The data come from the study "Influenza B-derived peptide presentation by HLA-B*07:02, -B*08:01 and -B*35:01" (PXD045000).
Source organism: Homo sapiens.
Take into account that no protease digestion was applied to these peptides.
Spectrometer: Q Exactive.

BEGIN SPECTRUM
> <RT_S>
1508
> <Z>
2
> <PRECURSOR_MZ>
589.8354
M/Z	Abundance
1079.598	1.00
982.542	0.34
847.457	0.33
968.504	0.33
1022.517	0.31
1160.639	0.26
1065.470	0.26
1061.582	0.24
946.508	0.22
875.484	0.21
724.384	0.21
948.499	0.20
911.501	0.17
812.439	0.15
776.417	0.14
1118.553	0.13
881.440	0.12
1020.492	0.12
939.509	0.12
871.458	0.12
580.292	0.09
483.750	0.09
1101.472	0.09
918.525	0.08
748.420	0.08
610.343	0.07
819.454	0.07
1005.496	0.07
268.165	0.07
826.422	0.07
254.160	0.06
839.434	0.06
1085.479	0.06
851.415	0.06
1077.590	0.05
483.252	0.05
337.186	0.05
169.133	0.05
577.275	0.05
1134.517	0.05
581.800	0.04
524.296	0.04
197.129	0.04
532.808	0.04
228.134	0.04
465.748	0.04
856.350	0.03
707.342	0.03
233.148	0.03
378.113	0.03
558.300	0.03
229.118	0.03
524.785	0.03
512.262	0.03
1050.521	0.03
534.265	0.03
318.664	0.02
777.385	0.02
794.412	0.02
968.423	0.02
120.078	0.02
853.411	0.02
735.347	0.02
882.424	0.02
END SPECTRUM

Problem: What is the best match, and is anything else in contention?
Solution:
1. VPAVSRQHATL	confident, 99%

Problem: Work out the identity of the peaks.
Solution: [(169.133, "a2"), (197.129, "b2"), (233.148, "y2"), (268.165, "b3"), (524.296, "b10^2"), (794.412, "y7-18"), (812.439, "y7"), (875.484, "b8"), (911.501, "y8"), (918.525, "a9"), (946.508, "b9"), (982.542, "y9"), (1061.582, "y10-18"), (1079.598, "y10")]

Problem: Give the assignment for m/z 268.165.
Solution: m/z 268.165 corresponds to b3, i.e. the first 3 residues (VPA), charge 1+.

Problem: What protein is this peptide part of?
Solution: Guanine nucleotide exchange factor subunit RIC1 (RIC1, Q4ADV7), residues 951 to 961.